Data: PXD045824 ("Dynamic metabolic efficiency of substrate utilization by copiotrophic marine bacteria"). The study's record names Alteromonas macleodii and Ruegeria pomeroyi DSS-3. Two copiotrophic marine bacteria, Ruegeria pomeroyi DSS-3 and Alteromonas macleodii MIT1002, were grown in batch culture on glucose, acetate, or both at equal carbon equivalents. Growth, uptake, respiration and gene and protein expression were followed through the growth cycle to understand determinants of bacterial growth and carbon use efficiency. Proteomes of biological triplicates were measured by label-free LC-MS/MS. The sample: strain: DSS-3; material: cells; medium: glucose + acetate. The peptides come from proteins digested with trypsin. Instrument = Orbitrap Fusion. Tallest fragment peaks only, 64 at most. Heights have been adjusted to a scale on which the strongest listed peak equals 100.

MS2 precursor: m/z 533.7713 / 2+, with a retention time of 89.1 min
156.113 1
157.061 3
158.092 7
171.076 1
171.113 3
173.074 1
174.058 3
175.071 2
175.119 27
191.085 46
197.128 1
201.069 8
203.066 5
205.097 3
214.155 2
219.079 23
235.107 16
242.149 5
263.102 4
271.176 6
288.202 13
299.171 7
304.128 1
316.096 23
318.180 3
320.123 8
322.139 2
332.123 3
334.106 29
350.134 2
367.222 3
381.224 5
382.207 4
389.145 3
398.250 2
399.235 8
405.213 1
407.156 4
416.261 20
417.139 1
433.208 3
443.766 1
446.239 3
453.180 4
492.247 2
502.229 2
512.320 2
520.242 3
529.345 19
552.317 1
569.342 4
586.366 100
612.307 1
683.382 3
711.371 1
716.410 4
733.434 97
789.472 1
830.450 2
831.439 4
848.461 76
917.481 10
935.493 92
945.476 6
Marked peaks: 158.092 [y1-NH3] | 171.113 [int. GL] | 175.071 [int. SD-CO] | 175.119 [y1] | 191.085 [a2] | 201.069 [b2-H2O] | 203.066 [int. SD] | 205.097 [int. FG] | 214.155 [int. LQ-CO] | 219.079 [b2] | 235.107 [int. DF-CO] | 242.149 [int. LQ] | 263.102 [int. DF] | 271.176 [y2-NH3] | 288.202 [y2] | 299.171 [int. GLQ] | 316.096 [b3-H2O] | 318.180 [int. FGL] | 320.123 [int. DFG] | 332.123 [int. SDF-H2O] | 334.106 [b3] | 350.134 [int. SDF] | 367.222 [y6 2+] | 398.250 [y3-H2O] | 399.235 [y3-NH3] | 407.156 [int. SDFG] | 416.261 [y3] | 433.208 [int. DFGL] | 446.239 [int. FGLQ] | 512.320 [y4-NH3] | 529.345 [y4] | 569.342 [y5-NH3] | 586.366 [y5] | 716.410 [y6-NH3] | 733.434 [y6] | 830.450 [y7-H2O] | 831.439 [y7-NH3] | 848.461 [y7] | 917.481 [y8-H2O] | 935.493 [y8]
Candidates: {"MSDFGLQLR": "very high, 99%"}
Modified residues: none
Molecular formula: C46H75N13O14S
Calculated mass: 1065.5277 Da
Matched intensity: 93%
Bonds covered: 8 of 8
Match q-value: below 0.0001
Taxon: Ruegeria pomeroyi
Neutral mass: 1065.528 Da
Order taken from the database: none